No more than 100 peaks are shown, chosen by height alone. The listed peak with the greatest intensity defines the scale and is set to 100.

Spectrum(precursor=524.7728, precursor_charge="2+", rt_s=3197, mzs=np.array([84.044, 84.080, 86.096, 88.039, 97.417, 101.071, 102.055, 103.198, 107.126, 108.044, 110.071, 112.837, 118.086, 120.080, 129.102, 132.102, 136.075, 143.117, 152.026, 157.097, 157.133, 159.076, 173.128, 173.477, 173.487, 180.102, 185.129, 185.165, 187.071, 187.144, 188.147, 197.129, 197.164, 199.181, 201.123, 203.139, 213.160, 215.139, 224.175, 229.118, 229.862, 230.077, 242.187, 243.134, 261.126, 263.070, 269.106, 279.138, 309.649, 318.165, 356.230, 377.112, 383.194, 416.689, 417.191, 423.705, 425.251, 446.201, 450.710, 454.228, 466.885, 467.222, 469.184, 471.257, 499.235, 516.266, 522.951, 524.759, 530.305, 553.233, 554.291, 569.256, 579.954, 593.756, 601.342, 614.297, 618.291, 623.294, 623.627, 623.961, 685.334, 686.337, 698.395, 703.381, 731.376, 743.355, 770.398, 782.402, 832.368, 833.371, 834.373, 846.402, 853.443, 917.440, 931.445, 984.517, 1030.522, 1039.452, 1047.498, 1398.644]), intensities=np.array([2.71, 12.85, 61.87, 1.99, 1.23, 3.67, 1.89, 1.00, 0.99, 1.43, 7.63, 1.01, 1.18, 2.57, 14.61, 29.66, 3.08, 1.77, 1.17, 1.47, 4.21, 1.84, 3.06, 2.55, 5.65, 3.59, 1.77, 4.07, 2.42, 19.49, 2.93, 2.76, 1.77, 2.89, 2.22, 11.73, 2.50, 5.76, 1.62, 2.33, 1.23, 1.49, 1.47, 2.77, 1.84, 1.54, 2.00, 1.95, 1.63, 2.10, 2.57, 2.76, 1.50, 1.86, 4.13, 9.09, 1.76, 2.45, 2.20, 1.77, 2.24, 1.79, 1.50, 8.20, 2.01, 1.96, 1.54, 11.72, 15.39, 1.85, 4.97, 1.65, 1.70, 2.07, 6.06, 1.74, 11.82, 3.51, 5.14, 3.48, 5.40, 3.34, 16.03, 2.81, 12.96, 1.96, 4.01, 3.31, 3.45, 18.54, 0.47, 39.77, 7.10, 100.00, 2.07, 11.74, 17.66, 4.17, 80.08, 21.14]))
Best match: KLNDM[Oxidation]IDAI
Assignment confidence: secure
Molecular formula: C44H77N11O16S
Calculated monoisotopic mass: 1047.5270 Da
Mass error: +3.8 ppm
Backbone bonds with an ion: 7 of 8
Source protein: Gametogenetin-binding protein 2 (GGNBP2, Q9H3C7)
Location: 145-153
Observed mass: 1047.531 Da
Order not shown by the fragments: K1-L2
What each peak is:
84.080  immonium K-NH3
86.096  immonium L/I
88.039  immonium D
132.102  y1
159.076  int DA-CO
185.129  y2-H2O
187.071  int DA
201.123  int ID-CO
203.139  y2
224.175  b2-H2O
229.118  int ID
230.077  int ND
242.187  b2
261.126  int M[Oxidation]I
263.070  int DM[Oxidation]
309.649  b5++
318.165  y3
356.230  b3
377.112  int NDM[Oxidation]
423.705  b7++
450.710  b8-NH3++
454.228  b4-NH3
471.257  b4
554.291  b5-CH4SO
618.291  b5
703.381  a6
731.376  b6
743.355  y7-CH4SO
782.402  b7-CH4SO
846.402  b7
853.443  b8-CH4SO
917.440  b8

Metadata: Sampled organism(s): Homo sapiens. Sample details: run type: fraction series; strain: SK-N-MC expressing HLA-A*02:01; material: cells; health: Ewing sarcoma; treatment: untreated; extract: HLA class I peptides (bb7.2 immunoprecipitation); fraction: 4. Protease treatment was omitted before the peptides were measured. The instrument in this experiment was Orbitrap Fusion.